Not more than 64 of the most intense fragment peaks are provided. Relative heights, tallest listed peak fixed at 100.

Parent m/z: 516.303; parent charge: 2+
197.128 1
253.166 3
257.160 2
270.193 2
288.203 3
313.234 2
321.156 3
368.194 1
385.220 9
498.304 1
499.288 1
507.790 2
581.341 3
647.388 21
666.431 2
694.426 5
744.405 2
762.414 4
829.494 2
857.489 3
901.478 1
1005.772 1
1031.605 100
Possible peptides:
1. LRDPVIYR	0.99
Formula: C47H78N14O12
Calculated mass: 1030.5924 Da
Share of listed intensity explained: 93%
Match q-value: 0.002
Taxon: Saccharomyces cerevisiae
Peptide ends: one end was not made by the enzyme
Order not shown by the fragments: L1-R2, P4-V5
Labelled peaks: 647.388 [y5]; 762.414 [y6]; 270.193 [b2]; 385.220 [b3]; 581.341 [b5]; 694.426 [b6]; 857.489 [b7]; 321.156 [y2-NH3]; 744.405 [y6-H2O]; 253.166 [b2-NH3]; 368.194 [b3-NH3]; 666.431 [a6]; 829.494 [a7]; 507.790 [prec-NH3++]; 1031.605 [prec]

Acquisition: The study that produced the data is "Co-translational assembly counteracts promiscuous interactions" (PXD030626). The biological source of the sample is Saccharomyces cerevisiae. Conditions of this sample: material: affinity pull-down eluate. Proteolysis was carried out with trypsin. Source instrument: Orbitrap Fusion Lumos. These are deconvoluted peaks, so an ion of higher charge, the precursor included, can appear at its 1+ m/z.